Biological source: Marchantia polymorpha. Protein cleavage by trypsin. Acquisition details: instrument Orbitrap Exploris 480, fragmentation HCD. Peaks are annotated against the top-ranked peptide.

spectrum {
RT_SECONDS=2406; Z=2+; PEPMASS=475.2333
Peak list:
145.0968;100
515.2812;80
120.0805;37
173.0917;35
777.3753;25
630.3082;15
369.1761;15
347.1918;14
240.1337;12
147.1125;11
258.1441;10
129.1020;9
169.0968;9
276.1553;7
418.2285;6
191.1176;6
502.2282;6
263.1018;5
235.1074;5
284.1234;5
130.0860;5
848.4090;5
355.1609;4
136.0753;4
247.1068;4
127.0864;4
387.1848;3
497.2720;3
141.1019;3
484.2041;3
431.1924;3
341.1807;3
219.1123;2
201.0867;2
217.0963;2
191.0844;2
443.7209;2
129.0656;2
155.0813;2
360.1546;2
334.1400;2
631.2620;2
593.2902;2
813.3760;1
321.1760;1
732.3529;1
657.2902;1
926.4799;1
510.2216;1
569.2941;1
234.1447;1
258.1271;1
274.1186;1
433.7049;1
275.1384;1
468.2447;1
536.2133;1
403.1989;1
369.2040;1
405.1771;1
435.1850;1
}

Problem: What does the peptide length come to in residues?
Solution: The peptide has 9 residues.

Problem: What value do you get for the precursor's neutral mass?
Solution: It is 948.452 Da, since (m/z − 1.00728) × 2 gives that value.

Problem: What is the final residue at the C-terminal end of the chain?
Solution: It is lysine (K).

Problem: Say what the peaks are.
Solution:
147.11  y1
276.16  y2
347.19  y3
418.23  y4
515.28  y5
258.14  y5²⁺
630.31  y6
777.38  y7
848.41  y8
173.09  b2
435.19  b4
129.10  y1-H2O
130.09  y1-NH3
497.27  y5-H2O
155.08  b2-H2O
145.10  a2
141.10  internal PA-CO
169.10  internal PA
191.12  internal AF-CO
201.09  internal AE
219.11  internal AF
235.11  internal FD-CO
240.13  internal PAA
263.10  internal FD
284.12  internal DPA
334.14  internal AFD
355.16  internal DPAA
360.15  internal FDP
369.18  internal PAAE
431.19  internal AFDP
120.08  imm F

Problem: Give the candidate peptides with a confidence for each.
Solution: TAFDPAAEK - 99%

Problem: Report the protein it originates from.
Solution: Uncharacterized protein (AXG93_2016s1140, A0A176VV83), residues 133 to 141; it is shared, with other genes numbering 1.

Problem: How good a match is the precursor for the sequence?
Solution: We calculate m/z 475.2349, so the error is -3.4 ppm.